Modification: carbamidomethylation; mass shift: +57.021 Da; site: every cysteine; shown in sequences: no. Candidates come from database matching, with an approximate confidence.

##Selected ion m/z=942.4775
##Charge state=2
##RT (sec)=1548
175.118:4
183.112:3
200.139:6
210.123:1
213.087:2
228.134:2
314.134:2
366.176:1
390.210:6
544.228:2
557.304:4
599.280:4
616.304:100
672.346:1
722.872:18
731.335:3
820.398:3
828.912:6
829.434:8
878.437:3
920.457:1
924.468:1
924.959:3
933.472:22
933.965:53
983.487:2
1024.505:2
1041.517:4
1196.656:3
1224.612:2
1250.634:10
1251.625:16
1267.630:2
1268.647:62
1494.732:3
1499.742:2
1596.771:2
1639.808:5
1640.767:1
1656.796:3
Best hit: QVPDTTEIRIDPETNR [confident, 99%]
Elemental formula: C78H130N24O30
Calculated mass: 1882.9385 Da
Intensity explained: 88%
Bond coverage: 8 of 15
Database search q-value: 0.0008
Protein: Electron transfer flavoprotein small subunit (etfB, E6MI06)
Residues: 9-24
Neutral mass: 1882.940 Da
Assigned peaks:
616.304 y(5)
1268.647 b(11)
933.965 precursor-17^2
933.472 precursor-18^2
722.872 y(12)^2
1251.625 b(11)-17
1250.634 b(11)-18
828.912 y(14)^2
390.210 y(3)
200.139 a(2)
599.280 y(5)-17
557.304 y(9)^2
175.118 y(1)
1494.732 b(13)
731.335 y(6)
820.398 y(14)-17^2
228.134 b(2)
544.228 PDTTE internal
213.087 PD internal
983.487 y(8)-17
314.134 PDT internal
672.346 y(11)^2
210.123 b(2)-18

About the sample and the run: Organisms in this study: Anaerostipes caccae and Pseudoramibacter alactolyticus. Sample conditions: material: cells; time: mid-exponential phase. Protease: trypsin. These are HCD spectra acquired on Q Exactive.